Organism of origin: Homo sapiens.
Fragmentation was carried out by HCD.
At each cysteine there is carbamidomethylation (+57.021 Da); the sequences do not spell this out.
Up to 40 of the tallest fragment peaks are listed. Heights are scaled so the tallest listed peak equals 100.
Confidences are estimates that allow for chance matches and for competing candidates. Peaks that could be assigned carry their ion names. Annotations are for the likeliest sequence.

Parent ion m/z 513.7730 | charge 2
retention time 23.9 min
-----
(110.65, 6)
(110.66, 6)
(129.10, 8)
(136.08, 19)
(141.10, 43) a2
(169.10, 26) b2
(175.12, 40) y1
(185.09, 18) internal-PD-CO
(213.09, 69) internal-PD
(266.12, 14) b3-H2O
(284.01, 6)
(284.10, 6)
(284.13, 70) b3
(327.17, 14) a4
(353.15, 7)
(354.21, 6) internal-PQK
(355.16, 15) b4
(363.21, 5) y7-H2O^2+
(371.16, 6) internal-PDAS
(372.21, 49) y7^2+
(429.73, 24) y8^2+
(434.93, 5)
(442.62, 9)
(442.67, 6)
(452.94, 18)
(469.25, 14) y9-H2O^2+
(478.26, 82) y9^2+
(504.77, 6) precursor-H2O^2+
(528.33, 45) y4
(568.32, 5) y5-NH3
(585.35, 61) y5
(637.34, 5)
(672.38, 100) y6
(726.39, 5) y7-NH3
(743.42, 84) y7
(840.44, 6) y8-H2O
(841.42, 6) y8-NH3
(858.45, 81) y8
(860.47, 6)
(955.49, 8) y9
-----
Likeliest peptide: APDASGPQKR - firm
Monoisotopic mass: 1025.5254 Da
Intensity explained: 90%
Taxon: Homo sapiens
Order not fixed by the main ion series: P7-K9